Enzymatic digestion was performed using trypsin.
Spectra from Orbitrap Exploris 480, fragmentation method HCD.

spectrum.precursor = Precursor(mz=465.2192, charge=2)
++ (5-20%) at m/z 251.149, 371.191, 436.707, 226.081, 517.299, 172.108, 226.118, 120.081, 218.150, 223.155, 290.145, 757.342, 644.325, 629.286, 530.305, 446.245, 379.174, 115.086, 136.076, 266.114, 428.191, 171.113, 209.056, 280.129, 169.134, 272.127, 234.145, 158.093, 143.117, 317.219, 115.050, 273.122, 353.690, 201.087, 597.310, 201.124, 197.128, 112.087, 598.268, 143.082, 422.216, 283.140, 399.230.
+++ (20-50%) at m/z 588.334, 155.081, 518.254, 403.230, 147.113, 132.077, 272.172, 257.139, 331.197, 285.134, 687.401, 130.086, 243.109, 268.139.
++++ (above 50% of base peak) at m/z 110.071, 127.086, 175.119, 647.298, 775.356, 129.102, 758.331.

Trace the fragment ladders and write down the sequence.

Taking the precursor at m/z 465.2192 with its charge of 2+, we get a neutral mass of 928.424 Da.

Starting from water plus a proton (19.018), the y series reads from the C-terminus:
y1 175.119: +156.101 = R
y2 290.145: +115.026 = D
y3 403.230: +113.085 = L/I
y4 518.254: +115.024 = D
y5 647.298: +129.044 = E
y6 775.356: +128.058 = Q
Delta (MH+ - last y): 154.08 = tentatively G + P, order unknown

With a proton (1.007) as the starting point, the b ladder from the N-terminus reads:
b2 155.081: +154.074 = tentatively G + P, order unknown
b3 283.140: +128.059 = Q

That gives {154.074}QEDLDR; these steps do not settle the rest. Leu and Ile weigh the same, so both are written L.

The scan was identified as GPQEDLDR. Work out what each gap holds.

Gap 154.074 -> GP (154.074)
Calculated mass 928.425 Da; observed 928.424 Da.

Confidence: confident, 99%
Labelled peaks:
a2 127.086
y1 175.119
y5 647.298
y6 775.356
y6-NH3 758.331
b2 155.081
y4 518.254
y3 403.230
y7++ 436.707
internal PQ 226.118
y2 290.145
y6-H2O 757.342
y5-H2O 629.286
y6-H2O++ 379.174
b3-NH3 266.114
y7-NH3++ 428.191
y1-NH3 158.093
y2-NH3 273.122
immonium R-NH3 112.087
b3 283.140
Apparently also in the isolation window: NQVAAEVAK, charge 2, m/z 465.26; its peaks: y1 147.113, y2 218.150, b2 243.109, y3 317.219, y5 517.299, y6 588.334, y7 687.401